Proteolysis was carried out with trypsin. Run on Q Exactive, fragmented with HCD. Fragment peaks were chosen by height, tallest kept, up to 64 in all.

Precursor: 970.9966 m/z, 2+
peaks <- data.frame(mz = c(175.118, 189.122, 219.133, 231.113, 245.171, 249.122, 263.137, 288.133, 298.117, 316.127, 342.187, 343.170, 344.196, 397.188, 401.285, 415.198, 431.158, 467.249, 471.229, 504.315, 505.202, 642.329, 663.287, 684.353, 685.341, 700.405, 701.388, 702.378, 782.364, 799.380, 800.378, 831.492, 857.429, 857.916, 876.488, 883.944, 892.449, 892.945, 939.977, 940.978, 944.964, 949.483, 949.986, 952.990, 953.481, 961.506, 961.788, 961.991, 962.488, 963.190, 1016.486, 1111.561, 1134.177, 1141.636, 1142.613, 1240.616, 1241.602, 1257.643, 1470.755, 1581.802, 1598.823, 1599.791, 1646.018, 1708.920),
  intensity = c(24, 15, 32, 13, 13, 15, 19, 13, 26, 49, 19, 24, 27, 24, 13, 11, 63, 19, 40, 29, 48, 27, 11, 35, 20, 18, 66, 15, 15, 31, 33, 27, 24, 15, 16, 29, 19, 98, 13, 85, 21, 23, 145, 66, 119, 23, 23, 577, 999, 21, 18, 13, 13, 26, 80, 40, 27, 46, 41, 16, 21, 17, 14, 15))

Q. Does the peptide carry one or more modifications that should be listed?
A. None.

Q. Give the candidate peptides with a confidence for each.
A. ARNEGRDLAQEGNEIIR - 99%

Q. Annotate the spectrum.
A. parent-NH3^2+ = 962.488, parent-H2O^2+ = 961.991, y10 = 1142.613, y6 = 701.388, y11 = 1257.643, y13 = 1470.755, b11 = 1240.616, b4 = 471.229, b6 = 684.353, b7 = 799.380, b16^2+ = 883.944, int. EGR = 343.170, y15^2+ = 857.429, y1 = 175.118, b3 = 342.187, y14 = 1599.791, y14-H2O = 1581.802, b7-NH3 = 782.364, b10 = 1111.561, y3 = 401.285

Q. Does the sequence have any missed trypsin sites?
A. missed=2; after R2 and R6.

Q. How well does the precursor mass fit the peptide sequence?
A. theoretical_mz=970.9985; error=-1.9 ppm.

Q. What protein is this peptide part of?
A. Ribulose bisphosphate carboxylase large chain (rbcL, Q3C1J4, Nicotiana sylvestris), residues 430 to 446; number of other genes with the same peptide: 1.

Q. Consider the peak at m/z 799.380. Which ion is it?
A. m/z 799.380 = b7; the first 7 residues (ARNEGRD), charge 1+.